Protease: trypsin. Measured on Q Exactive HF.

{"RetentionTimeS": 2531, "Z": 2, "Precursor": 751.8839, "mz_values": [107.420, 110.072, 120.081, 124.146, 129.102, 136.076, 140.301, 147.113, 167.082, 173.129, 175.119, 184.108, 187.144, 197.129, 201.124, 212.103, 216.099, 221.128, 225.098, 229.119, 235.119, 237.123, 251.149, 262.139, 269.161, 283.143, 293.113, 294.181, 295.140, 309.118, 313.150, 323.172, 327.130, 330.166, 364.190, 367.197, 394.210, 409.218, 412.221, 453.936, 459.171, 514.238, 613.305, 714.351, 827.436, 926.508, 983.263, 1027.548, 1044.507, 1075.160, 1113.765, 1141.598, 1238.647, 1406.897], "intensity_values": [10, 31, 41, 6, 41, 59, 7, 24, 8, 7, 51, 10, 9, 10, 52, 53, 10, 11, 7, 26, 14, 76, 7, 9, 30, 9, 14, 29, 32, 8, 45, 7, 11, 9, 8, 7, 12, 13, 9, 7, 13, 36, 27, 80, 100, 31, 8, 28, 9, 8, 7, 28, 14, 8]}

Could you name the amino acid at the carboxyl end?
R (arginine).

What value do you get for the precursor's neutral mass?
The expression (m/z − 1.00728) × 2 evaluates to 1501.753 Da.

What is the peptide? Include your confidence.
TYPNTVLTVSHDR
Conf.: 0.99
Close rivals: none close

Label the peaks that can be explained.
immonium H (110.072), immonium Y (136.076), int TV-CO (173.129), y1 (175.119), int PN-CO (184.108), int TV (201.124), int PN (212.103), int NT (216.099), int SH (225.098), a2 (237.123), int PNT-H2O (295.140), int PNT (313.150), int PNTV (412.221), y4 (514.238), y5 (613.305), y6 (714.351), y7 (827.436), y8 (926.508), y9 (1027.548), y10 (1141.598), y11 (1238.647)

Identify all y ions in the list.
y1, y4, y5, y6, y7, y8, y9, y10 and y11.